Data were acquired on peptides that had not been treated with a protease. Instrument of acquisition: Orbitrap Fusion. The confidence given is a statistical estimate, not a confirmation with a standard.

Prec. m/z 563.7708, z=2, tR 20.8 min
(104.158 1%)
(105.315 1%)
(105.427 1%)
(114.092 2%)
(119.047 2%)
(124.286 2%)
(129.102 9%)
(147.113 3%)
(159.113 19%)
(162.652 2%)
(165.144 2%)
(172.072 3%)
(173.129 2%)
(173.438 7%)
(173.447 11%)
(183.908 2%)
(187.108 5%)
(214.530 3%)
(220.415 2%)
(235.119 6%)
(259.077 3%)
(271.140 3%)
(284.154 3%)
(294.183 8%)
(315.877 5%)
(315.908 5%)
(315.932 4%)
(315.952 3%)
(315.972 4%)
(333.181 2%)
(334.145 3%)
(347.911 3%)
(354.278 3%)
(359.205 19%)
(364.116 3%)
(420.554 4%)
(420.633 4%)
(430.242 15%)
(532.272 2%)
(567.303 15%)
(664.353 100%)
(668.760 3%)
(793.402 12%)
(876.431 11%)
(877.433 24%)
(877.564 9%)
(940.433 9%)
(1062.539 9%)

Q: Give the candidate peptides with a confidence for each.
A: SVM[Oxidation]EPHAPSR
Confidence: very strong, 99%

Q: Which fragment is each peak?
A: 159.113 is a2; 187.108 is b2; 235.119 is int. PH; 284.154 is y5 2+; 334.145 is b3; 359.205 is y3; 430.242 is y4; 567.303 is y5; 664.353 is y6; 793.402 is y7; 876.431 is y8-CH4SO; 940.433 is y8